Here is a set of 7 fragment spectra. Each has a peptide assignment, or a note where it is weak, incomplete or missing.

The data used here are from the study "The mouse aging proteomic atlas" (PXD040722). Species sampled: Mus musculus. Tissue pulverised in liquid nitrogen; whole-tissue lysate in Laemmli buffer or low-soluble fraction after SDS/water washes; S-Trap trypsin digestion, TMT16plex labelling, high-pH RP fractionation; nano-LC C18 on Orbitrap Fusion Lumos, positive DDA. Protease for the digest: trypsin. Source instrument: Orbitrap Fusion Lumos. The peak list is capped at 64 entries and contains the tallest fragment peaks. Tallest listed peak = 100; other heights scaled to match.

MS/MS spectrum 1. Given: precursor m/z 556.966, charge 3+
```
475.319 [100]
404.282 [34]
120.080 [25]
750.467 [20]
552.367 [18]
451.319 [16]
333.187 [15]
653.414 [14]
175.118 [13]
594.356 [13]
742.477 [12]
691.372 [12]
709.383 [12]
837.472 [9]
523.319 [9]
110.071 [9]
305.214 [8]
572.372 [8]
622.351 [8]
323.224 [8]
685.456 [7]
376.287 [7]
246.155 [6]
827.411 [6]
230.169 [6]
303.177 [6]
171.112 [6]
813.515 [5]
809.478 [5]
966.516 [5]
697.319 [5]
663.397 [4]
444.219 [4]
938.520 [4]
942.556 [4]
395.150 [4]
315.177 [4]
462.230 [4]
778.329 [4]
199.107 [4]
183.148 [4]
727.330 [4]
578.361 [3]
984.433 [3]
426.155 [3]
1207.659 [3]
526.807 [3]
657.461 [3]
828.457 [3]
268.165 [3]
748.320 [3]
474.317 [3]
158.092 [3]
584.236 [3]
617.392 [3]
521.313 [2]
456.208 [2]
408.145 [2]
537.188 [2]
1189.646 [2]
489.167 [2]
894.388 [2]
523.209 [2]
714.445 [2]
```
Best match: [+304.2071]-VAPLGAELQESAR with an aluminium ion in place of three protons (+23.958 Da) (unlocalised) (0.90)
Protein match: Apolipoprotein A-I (Apoa1, Q00623)
Peak assignments:
```
475.319 [100] b2
404.282 [34] b1
120.080 [25] unknown
750.467 [20] unknown
552.367 [18] unknown
451.319 [16] unknown
333.187 [15] y3
653.414 [14] unknown
175.118 [13] y1
594.356 [13] unknown
742.477 [12] b5
691.372 [12] unknown
709.383 [12] unknown
837.472 [9] unknown
523.319 [9] unknown
110.071 [9] unknown
305.214 [8] cleaved tag
572.372 [8] b3
622.351 [8] unknown
323.224 [8] unknown
685.456 [7] b4
376.287 [7] a1
246.155 [6] y2
827.411 [6] unknown
230.169 [6] unknown
303.177 [6] unknown
171.112 [6] LG internal
813.515 [5] b6
809.478 [5] unknown
966.516 [5] b7
697.319 [5] unknown
663.397 [4] unknown
444.219 [4] y4-H2O
938.520 [4] a7
942.556 [4] unknown
395.150 [4] E[+23.9581]LQ internal
315.177 [4] y3-H2O
462.230 [4] y4
778.329 [4] unknown
199.107 [4] unknown
183.148 [4] unknown
727.330 [4] unknown
578.361 [3] unknown
984.433 [3] y9
426.155 [3] unknown
1207.659 [3] b9
526.807 [3] unknown
657.461 [3] a4
828.457 [3] unknown
268.165 [3] PLG internal
748.320 [3] unknown
474.317 [3] unknown
158.092 [3] y1-NH3
584.236 [3] unknown
617.392 [3] unknown
521.313 [2] unknown
456.208 [2] unknown
408.145 [2] unknown
537.188 [2] unknown
1189.646 [2] b9-H2O
489.167 [2] unknown
894.388 [2] unknown
523.209 [2] unknown
714.445 [2] unknown
```

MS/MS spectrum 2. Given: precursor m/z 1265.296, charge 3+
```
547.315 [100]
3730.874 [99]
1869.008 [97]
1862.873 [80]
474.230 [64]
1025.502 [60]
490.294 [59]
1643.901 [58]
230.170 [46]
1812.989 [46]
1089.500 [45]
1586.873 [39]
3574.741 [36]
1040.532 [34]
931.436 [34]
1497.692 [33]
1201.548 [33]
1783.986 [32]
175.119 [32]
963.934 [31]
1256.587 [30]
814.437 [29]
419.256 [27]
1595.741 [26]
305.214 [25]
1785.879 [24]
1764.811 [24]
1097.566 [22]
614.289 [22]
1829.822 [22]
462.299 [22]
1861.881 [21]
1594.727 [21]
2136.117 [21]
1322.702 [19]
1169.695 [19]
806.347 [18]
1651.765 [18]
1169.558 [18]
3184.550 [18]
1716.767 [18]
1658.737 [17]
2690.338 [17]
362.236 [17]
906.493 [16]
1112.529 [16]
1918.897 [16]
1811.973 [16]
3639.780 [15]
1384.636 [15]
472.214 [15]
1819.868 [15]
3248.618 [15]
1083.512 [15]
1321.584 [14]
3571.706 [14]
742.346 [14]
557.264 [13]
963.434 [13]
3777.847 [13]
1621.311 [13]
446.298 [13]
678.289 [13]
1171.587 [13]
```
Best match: [+304.2071]-GGAGP[+15.9949]PGPEGGK[+304.2071]GPAGPP[+15.9949]GP[+15.9949]PGASGSP[+15.9949]GLQGM[+15.9949]P[+15.9949]GER (0.10); [+304.2071]-GGAGPP[+15.9949]GPEGGK[+304.2071]GPAGP[+15.9949]PGP[+15.9949]PGASGSP[+15.9949]GLQGM[+15.9949]P[+15.9949]GER (0.10); [+304.2071]-GGAGP[+15.9949]PGPEGGK[+304.2071]GPAGP[+15.9949]PGPP[+15.9949]GASGSP[+15.9949]GLQGM[+15.9949]P[+15.9949]GER (0.10)
Peak assignments for the leading candidate:
```
547.315 [100] b4
3730.874 [99] unknown
1869.008 [97] b16
1862.873 [80] unknown
474.230 [64] y4
1025.502 [60] y10-CH4SO
490.294 [59] b3
1643.901 [58] b13
230.170 [46] unknown
1812.989 [46] unknown
1089.500 [45] y10
1586.873 [39] b12
3574.741 [36] unknown
1040.532 [34] b9
931.436 [34] y20-CH4SO^2
1497.692 [33] unknown
1201.548 [33] unknown
1783.986 [32] a15
175.119 [32] y1
963.934 [31] y20^2 13C
1256.587 [30] y13-CH4SO
814.437 [29] b7
419.256 [27] b2
1595.741 [26] unknown
305.214 [25] cleaved tag
1785.879 [24] unknown
1764.811 [24] y19-CH4SO
1097.566 [22] b10
614.289 [22] y6-CH4SO
1829.822 [22] unknown
462.299 [22] a3
1861.881 [21] unknown
1594.727 [21] unknown
2136.117 [21] b19
1322.702 [19] unknown
1169.695 [19] unknown
806.347 [18] y7
1651.765 [18] y18-CH4SO
1169.558 [18] y12-CH4SO
3184.550 [18] unknown
1716.767 [18] unknown
1658.737 [17] y17
2690.338 [17] y27-CH4SO
362.236 [17] b1
906.493 [16] b15^2
1112.529 [16] y11-CH4SO
1918.897 [16] y21-CH4SO
1811.973 [16] b15
3639.780 [15] unknown
1384.636 [15] y15-CH4SO
472.214 [15] unknown
1819.868 [15] unknown
3248.618 [15] unknown
1083.512 [15] unknown
1321.584 [14] unknown
3571.706 [14] unknown
742.346 [14] y7-CH4SO
557.264 [13] y5-CH4SO
963.434 [13] y20^2
3777.847 [13] unknown
1621.311 [13] unknown
446.298 [13] unknown
678.289 [13] y6
1171.587 [13] unknown
```

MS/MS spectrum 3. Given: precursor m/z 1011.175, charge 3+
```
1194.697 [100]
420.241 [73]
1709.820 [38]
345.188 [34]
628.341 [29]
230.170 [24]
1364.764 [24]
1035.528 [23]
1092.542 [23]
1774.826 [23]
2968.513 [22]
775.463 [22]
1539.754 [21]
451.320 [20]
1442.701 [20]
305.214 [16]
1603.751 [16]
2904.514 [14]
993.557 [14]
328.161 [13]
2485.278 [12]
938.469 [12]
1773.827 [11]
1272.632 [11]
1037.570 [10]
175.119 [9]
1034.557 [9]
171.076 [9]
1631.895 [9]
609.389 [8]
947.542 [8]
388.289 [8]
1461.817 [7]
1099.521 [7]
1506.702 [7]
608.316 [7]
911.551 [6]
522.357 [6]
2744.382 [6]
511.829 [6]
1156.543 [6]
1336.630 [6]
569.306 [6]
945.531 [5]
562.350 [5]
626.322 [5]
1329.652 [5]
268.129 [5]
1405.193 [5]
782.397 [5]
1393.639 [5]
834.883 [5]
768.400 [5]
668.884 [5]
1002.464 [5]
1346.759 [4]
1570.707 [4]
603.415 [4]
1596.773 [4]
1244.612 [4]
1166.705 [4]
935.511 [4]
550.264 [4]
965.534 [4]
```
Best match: [+304.2071]-DGIK[+304.2071]GDP[+15.9949]GPP[+15.9949]GPM[+15.9949]GPP[+15.9949]GGM[+15.9949]P[+15.9949]GLP[+15.9949]GR (0.60); [+304.2071]-DGIK[+304.2071]GDP[+15.9949]GPP[+15.9949]GP[+15.9949]MGPP[+15.9949]GGM[+15.9949]P[+15.9949]GLP[+15.9949]GR (0.10)
Peak assignments for the leading candidate:
```
1194.697 [100] b6
420.241 [73] b1
1709.820 [38] unknown
345.188 [34] y3
628.341 [29] y6
230.170 [24] unknown
1364.764 [24] b8
1035.528 [23] y11-CH4SO
1092.542 [23] y12-CH4SO
1774.826 [23] y19-CH4SO 13C
2968.513 [22] unknown
775.463 [22] unknown
1539.754 [21] unknown
451.320 [20] unknown
1442.701 [20] unknown
305.214 [16] cleaved tag
1603.751 [16] y17-CH4SO
2904.514 [14] unknown
993.557 [14] unknown
328.161 [13] y3-NH3
2485.278 [12] unknown
938.469 [12] y10-CH4SO
1773.827 [11] y19-CH4SO
1272.632 [11] unknown
1037.570 [10] unknown
175.119 [9] y1
1034.557 [9] unknown
171.076 [9] unknown
1631.895 [9] b11
609.389 [8] unknown
947.542 [8] unknown
388.289 [8] unknown
1461.817 [7] b9
1099.521 [7] y11
1506.702 [7] y16-CH4SO
608.316 [7] unknown
911.551 [6] unknown
522.357 [6] unknown
2744.382 [6] unknown
511.829 [6] b4^2
1156.543 [6] y12
1336.630 [6] y14-CH4SO
569.306 [6] unknown
945.531 [5] unknown
562.350 [5] a3
626.322 [5] unknown
1329.652 [5] unknown
268.129 [5] P[+15.9949]GP internal
1405.193 [5] unknown
782.397 [5] unknown
1393.639 [5] unknown
834.883 [5] unknown
768.400 [5] y8-CH4SO
668.884 [5] unknown
1002.464 [5] y10
1346.759 [4] b8-H2O
1570.707 [4] y16
603.415 [4] GIK[+304.2071] internal
1596.773 [4] unknown
1244.612 [4] unknown
1166.705 [4] a6
935.511 [4] unknown
550.264 [4] y11^2
965.534 [4] unknown
```

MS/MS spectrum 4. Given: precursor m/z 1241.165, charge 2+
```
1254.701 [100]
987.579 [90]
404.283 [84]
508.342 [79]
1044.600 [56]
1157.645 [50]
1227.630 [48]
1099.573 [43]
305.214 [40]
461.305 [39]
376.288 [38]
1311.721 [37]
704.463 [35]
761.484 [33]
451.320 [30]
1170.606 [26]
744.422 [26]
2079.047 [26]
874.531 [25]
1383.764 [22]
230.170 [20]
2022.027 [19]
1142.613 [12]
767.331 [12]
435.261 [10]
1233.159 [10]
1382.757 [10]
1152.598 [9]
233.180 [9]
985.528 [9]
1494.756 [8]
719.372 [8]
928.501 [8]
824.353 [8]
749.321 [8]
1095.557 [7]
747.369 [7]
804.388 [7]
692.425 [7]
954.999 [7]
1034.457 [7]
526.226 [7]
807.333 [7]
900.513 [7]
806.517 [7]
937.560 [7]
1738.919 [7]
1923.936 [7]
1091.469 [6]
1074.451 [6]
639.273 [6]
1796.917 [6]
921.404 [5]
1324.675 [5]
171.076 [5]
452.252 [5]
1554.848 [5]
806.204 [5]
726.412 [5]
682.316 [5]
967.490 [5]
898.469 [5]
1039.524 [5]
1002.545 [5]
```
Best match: [+304.2071]-VGP[+15.9949]P[+15.9949]GPSGNAGPP[+15.9949]GP[+15.9949]P[+15.9949]GPVGK[+304.2071] (0.75)
Peak assignments:
```
1254.701 [100] y10
987.579 [90] y7
404.283 [84] b1
508.342 [79] y2
1044.600 [56] y8
1157.645 [50] y9
1227.630 [48] b11
1099.573 [43] b9
305.214 [40] cleaved tag
461.305 [39] b2
376.288 [38] a1
1311.721 [37] y11
704.463 [35] y4
761.484 [33] y5
451.320 [30] y1
1170.606 [26] b10
744.422 [26] b5
2079.047 [26] unknown
874.531 [25] y6
1383.764 [22] unknown
230.170 [20] unknown
2022.027 [19] unknown
1142.613 [12] a10
767.331 [12] unknown
435.261 [10] unknown
1233.159 [10] unknown
1382.757 [10] y12
1152.598 [9] b10-H2O
233.180 [9] unknown
985.528 [9] b8
1494.756 [8] b14
719.372 [8] unknown
928.501 [8] b7
824.353 [8] unknown
749.321 [8] unknown
1095.557 [7] unknown
747.369 [7] unknown
804.388 [7] unknown
692.425 [7] unknown
954.999 [7] unknown
1034.457 [7] unknown
526.226 [7] P[+15.9949]GPSGN internal
807.333 [7] unknown
900.513 [7] a7
806.517 [7] unknown
937.560 [7] unknown
1738.919 [7] unknown
1923.936 [7] unknown
1091.469 [6] unknown
1074.451 [6] unknown
639.273 [6] unknown
1796.917 [6] unknown
921.404 [5] unknown
1324.675 [5] b12
171.076 [5] GP[+15.9949] internal
452.252 [5] unknown
1554.848 [5] unknown
806.204 [5] unknown
726.412 [5] b5-H2O
682.316 [5] unknown
967.490 [5] unknown
898.469 [5] unknown
1039.524 [5] y20^2
1002.545 [5] unknown
```

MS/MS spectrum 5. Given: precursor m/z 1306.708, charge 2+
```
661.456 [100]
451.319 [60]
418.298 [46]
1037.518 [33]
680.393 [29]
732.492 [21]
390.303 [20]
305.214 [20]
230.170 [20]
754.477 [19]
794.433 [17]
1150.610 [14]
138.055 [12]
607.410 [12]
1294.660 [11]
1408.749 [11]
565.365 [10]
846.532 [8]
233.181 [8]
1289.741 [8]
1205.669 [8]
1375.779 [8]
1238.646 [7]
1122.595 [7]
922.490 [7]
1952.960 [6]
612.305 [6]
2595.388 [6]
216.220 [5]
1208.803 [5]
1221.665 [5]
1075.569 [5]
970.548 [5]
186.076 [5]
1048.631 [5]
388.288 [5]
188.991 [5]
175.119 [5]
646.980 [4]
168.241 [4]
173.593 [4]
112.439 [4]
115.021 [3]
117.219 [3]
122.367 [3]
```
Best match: [+304.2071]-IFN[+0.9840]NGADLSGITEENAPLK[+304.2071] (0.90); [+304.2071]-IFNN[+0.9840]GADLSGITEENAPLK[+304.2071] (0.10)
Explained intensity: 68%; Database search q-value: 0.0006
Peak assignments for the leading candidate:
```
661.456 [100] y3
451.319 [60] y1
418.298 [46] b1
1037.518 [33] b7
680.393 [29] b3
732.492 [21] y4
390.303 [20] a1
305.214 [20] cleaved tag
230.170 [20] unknown
754.477 [19] unknown
794.433 [17] b4
1150.610 [14] b8
138.055 [12] unknown
607.410 [12] unknown
1294.660 [11] b10
1408.749 [11] unknown
565.365 [10] b2
846.532 [8] y5
233.181 [8] unknown
1289.741 [8] unknown
1205.669 [8] y8
1375.779 [8] y10
1238.646 [7] unknown
1122.595 [7] unknown
922.490 [7] b6
1952.960 [6] unknown
612.305 [6] unknown
2595.388 [6] unknown
216.220 [5] unknown
1208.803 [5] unknown
1221.665 [5] unknown
1075.569 [5] unknown
970.548 [5] unknown
186.076 [5] unknown
1048.631 [5] unknown
388.288 [5] unknown
188.991 [5] unknown
175.119 [5] unknown
646.980 [4] unknown
168.241 [4] unknown
173.593 [4] unknown
112.439 [4] unknown
115.021 [3] unknown
117.219 [3] unknown
122.367 [3] unknown
```

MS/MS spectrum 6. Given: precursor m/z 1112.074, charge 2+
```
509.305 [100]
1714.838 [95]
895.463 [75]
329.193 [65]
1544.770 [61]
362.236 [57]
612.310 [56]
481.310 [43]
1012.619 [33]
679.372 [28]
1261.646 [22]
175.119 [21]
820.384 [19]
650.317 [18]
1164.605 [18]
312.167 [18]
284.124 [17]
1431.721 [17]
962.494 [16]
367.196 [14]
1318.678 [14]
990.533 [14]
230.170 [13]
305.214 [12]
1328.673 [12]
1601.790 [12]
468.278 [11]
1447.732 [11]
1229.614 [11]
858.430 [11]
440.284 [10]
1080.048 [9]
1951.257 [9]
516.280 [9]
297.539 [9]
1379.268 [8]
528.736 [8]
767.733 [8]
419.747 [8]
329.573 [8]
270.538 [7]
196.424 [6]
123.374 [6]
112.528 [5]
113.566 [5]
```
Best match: [+304.2071]-GFP[+15.9949]GP[+15.9949]P[+15.9949]GPP[+15.9949]GVP[+15.9949]GLPGEPGR (0.75)
Peak assignments:
```
509.305 [100] b2
1714.838 [95] y18
895.463 [75] y9
329.193 [65] y3
1544.770 [61] y16
362.236 [57] b1
612.310 [56] y6
481.310 [43] a2
1012.619 [33] unknown
679.372 [28] b4
1261.646 [22] y13
175.119 [21] y1
820.384 [19] unknown
650.317 [18] unknown
1164.605 [18] y12
312.167 [18] y3-NH3
284.124 [17] P[+15.9949]GP[+15.9949] internal
1431.721 [17] y15
962.494 [16] b7
367.196 [14] PP[+15.9949]GV internal
1318.678 [14] y14
990.533 [14] unknown
230.170 [13] unknown
305.214 [12] cleaved tag
1328.673 [12] b11
1601.790 [12] y17
468.278 [11] unknown
1447.732 [11] unknown
1229.614 [11] b10
858.430 [11] unknown
440.284 [10] unknown
1080.048 [9] unknown
1951.257 [9] unknown
516.280 [9] unknown
297.539 [9] unknown
1379.268 [8] unknown
528.736 [8] unknown
767.733 [8] unknown
419.747 [8] unknown
329.573 [8] unknown
270.538 [7] unknown
196.424 [6] unknown
123.374 [6] unknown
112.528 [5] unknown
113.566 [5] unknown
```

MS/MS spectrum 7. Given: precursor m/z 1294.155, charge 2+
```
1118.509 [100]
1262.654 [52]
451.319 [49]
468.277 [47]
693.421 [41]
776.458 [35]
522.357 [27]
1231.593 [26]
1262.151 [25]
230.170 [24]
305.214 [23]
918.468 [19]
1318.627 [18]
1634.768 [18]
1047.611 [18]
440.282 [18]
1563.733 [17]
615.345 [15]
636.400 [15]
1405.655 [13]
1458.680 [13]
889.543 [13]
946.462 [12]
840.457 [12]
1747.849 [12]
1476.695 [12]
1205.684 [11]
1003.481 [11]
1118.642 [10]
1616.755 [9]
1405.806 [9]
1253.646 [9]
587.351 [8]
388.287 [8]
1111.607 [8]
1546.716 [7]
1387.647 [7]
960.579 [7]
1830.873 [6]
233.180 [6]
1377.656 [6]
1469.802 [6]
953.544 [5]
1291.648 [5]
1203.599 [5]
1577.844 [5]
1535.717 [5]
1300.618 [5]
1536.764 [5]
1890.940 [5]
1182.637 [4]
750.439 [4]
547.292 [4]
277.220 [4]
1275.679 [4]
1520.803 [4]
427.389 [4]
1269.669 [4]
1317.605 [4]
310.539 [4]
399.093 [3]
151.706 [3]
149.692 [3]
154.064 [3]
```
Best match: [+304.2071]-YFD[-18.0106]SFGDLSSASAIM[+15.9949]GNAK[+304.2071] (0.55); [+304.2071]-YFDS[-18.0106]FGDLSSASAIM[+15.9949]GNAK[+304.2071] (0.30)
Peak assignments for the leading candidate:
```
1118.509 [100] b7
1262.654 [52] precursor-CH4SO^2 13C
451.319 [49] y1
468.277 [47] b1
693.421 [41] y4
776.458 [35] y5-CH4SO
522.357 [27] y2
1231.593 [26] b8
1262.151 [25] precursor-CH4SO^2
230.170 [24] unknown
305.214 [23] cleaved tag
918.468 [19] a5
1318.627 [18] b9
1634.768 [18] b13
1047.611 [18] y8-CH4SO
440.282 [18] a1
1563.733 [17] b12
615.345 [15] b2
636.400 [15] y3
1405.655 [13] b10
1458.680 [13] b11-H2O
889.543 [13] y6-CH4SO
946.462 [12] b5
840.457 [12] y5
1747.849 [12] b14
1476.695 [12] b11
1205.684 [11] y10-CH4SO
1003.481 [11] b6
1118.642 [10] y9-CH4SO
1616.755 [9] b13-H2O
1405.806 [9] unknown
1253.646 [9] unknown
587.351 [8] a2
388.287 [8] unknown
1111.607 [8] y8
1546.716 [7] unknown
1387.647 [7] b10-H2O
960.579 [7] y7-CH4SO
1830.873 [6] b15-CH4SO
233.180 [6] unknown
1377.656 [6] a10
1469.802 [6] y12
953.544 [5] y6
1291.648 [5] unknown
1203.599 [5] a8
1577.844 [5] y14-CH4SO
1535.717 [5] unknown
1300.618 [5] b9-H2O
1536.764 [5] unknown
1890.940 [5] unknown
1182.637 [4] y9
750.439 [4] unknown
547.292 [4] unknown
277.220 [4] unknown
1275.679 [4] unknown
1520.803 [4] unknown
427.389 [4] unknown
1269.669 [4] y10
1317.605 [4] unknown
310.539 [4] unknown
399.093 [3] unknown
151.706 [3] unknown
149.692 [3] unknown
154.064 [3] unknown
```